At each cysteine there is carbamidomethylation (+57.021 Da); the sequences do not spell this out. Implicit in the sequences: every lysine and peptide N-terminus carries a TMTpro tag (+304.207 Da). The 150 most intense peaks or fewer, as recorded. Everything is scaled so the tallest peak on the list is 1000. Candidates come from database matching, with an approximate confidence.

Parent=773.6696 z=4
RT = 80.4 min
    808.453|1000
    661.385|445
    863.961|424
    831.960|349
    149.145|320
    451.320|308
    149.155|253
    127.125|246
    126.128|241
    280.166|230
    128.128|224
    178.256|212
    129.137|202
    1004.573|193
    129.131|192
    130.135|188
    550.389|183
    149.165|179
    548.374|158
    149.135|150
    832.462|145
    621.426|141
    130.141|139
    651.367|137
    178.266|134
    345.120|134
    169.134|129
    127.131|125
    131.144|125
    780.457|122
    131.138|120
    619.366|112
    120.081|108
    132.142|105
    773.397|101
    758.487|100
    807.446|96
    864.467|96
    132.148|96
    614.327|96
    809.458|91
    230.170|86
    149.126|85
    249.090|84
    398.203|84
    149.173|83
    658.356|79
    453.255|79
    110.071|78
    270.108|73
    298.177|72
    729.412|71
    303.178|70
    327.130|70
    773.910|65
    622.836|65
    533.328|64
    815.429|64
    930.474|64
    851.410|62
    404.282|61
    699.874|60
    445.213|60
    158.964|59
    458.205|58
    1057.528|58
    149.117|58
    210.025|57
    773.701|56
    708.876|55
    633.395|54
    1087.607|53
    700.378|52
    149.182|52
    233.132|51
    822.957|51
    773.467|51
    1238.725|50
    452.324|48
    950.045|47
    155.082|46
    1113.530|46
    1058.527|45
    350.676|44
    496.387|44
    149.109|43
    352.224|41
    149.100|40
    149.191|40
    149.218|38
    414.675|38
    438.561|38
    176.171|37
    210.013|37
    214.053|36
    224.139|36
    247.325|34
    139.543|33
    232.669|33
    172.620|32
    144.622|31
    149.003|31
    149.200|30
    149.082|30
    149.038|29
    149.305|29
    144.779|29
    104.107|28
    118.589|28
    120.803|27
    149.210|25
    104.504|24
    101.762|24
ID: VEGAFPVTM[Oxidation]LPGDGVGPELM[Oxidation]HAVK, confident
Mods: oxidation on M9 and oxidation on M20
Calculated monoisotopic mass: 3090.6379 Da
Precursor error: +3.7 ppm
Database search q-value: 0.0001
From protein: Isocitrate dehydrogenase [NAD] subunit, mitochondrial (Idh3b, Q91VA7)
Protein positions: 44-67
Matched peaks: 808.453 b5, 661.385 b4, 863.961 y14++, 831.960 y14-CH4SO++, 451.320 y1, 127.125 reporter ion, 126.128 reporter ion, 280.166 PVT-H2O internal, 128.128 reporter ion, 129.137 reporter ion, 1004.573 b7, 129.131 reporter ion, 130.135 reporter ion, 550.389 y2, 832.462 y14-CH4SO++ M+1, 621.426 y3, 130.141 reporter ion, 651.367 y9++, 127.131 reporter ion, 131.144 reporter ion, 780.457 a5, 131.138 reporter ion, 619.366 y9-CH4SO++, 120.081 Imm-F, 132.142 reporter ion, 758.487 y4, 864.467 y14++ M+1, 132.148 reporter ion, 809.458 b5 M+1, 110.071 Imm-H, 270.108 PGD internal, 298.177 PVT internal, 729.412 y11++, 327.130 PGDG internal, 533.328 b2, 815.429 y13++, 404.282 b1, 445.213 PVTM[Oxidation] internal, 1087.607 b8-H2O, 452.324 y1 M+1

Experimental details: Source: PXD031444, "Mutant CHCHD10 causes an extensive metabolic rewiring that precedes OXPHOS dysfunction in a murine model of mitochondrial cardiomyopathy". Taxonomy: Mus musculus. Experimental condition: material: heart. The digest was prepared with trypsin. Recorded with HCD fragmentation (instrument: Orbitrap Fusion Lumos).